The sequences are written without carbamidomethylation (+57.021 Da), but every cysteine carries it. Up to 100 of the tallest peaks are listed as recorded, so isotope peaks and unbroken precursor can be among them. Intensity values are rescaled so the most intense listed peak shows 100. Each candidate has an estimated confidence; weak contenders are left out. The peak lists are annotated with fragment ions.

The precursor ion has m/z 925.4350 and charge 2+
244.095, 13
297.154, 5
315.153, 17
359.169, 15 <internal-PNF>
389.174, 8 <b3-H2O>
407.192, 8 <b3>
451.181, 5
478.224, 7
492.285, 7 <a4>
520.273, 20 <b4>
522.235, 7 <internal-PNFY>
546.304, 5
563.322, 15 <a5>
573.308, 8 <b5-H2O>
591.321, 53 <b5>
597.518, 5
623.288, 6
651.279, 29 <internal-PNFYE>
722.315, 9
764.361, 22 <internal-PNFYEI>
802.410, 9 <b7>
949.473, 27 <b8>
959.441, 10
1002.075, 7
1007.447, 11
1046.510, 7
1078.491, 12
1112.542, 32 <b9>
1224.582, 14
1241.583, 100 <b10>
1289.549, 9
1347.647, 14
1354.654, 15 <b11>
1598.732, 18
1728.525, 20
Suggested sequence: KDYIAPNFYEIQDAY 0.99
Modifications: none
Theoretical neutral mass: 1848.8570 Da
Precursor error: -0.9 ppm
Intensity explained: 66%
Cleavages seen: 8 of 14
Protein match: NAD(P)H-quinone oxidoreductase subunit J, chloroplastic (ndhJ, P56754)
Protein's organism: Arabidopsis thaliana
Order not fixed by the main ion series: K1-Y3, P6-N7, Q12-Y15

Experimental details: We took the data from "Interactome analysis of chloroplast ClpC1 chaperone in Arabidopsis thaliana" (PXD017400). The sample was obtained from Arabidopsis thaliana. Conditions of this sample: material: rosette leaf, StrepTactin affinity eluate. Proteolysis was carried out with trypsin. The instrument used was Q Exactive.